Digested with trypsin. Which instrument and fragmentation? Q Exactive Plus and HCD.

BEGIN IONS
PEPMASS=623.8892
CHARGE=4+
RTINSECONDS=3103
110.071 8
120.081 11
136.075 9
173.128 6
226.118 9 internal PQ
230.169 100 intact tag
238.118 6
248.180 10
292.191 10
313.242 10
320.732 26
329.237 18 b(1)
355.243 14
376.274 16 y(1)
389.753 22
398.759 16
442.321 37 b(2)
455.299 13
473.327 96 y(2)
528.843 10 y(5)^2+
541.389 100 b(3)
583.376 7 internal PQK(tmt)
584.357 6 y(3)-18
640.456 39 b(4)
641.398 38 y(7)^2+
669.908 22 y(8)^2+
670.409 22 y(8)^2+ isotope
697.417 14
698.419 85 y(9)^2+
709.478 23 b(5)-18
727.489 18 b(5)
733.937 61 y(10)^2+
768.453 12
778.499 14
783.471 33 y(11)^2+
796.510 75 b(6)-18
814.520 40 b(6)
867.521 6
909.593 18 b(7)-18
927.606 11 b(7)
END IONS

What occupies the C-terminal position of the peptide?
K, lysine.

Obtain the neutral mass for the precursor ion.
2491.528 Da; that is (m/z − 1.00728) times 4.

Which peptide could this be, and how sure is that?
(tmt)-VLVVSSIVAGGPQK(tmt)PEPK(tmt), probability 99%

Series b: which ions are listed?
b1, b2, b3, b4, b5, b6 and b7.